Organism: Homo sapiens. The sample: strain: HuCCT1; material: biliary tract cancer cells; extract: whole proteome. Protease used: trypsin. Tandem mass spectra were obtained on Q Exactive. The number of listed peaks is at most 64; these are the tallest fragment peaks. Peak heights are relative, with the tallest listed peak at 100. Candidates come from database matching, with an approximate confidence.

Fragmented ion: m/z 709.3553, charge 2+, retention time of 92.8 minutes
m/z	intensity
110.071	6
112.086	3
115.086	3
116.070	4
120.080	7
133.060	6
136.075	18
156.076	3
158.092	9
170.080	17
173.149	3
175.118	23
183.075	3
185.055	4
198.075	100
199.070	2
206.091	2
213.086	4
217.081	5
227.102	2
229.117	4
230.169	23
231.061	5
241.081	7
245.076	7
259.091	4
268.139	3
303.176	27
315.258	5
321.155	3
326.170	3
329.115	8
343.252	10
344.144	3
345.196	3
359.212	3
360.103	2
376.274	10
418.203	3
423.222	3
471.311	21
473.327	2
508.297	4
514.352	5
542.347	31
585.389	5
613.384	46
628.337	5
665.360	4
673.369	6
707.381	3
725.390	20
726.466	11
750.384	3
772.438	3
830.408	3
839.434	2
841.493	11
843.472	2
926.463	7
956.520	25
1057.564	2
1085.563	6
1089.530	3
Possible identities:
- [TMT6plex]-LQAALDDEEAGG (prob. 99%)
Modified residues: a TMT 6/10/11-plex tag on the N-terminus
Calculated mass: 1416.6935 Da
Precursor mass error: +1.8 ppm
Matched intensity: 36%
Cleavages seen: 9 of 11
Species: Homo sapiens
Neutral mass: 1416.696 Da
Order taken from the database: E9-A10
Fragment matches:
133.060  y2
230.169  whole tag
315.258  a1
343.252  b1
344.144  internal LDD
360.103  internal DDE
471.311  b2
514.352  a3
542.347  b3
585.389  a4
613.384  b4
726.466  b5
841.493  b6
956.520  b7
1057.564  a8
1085.563  b8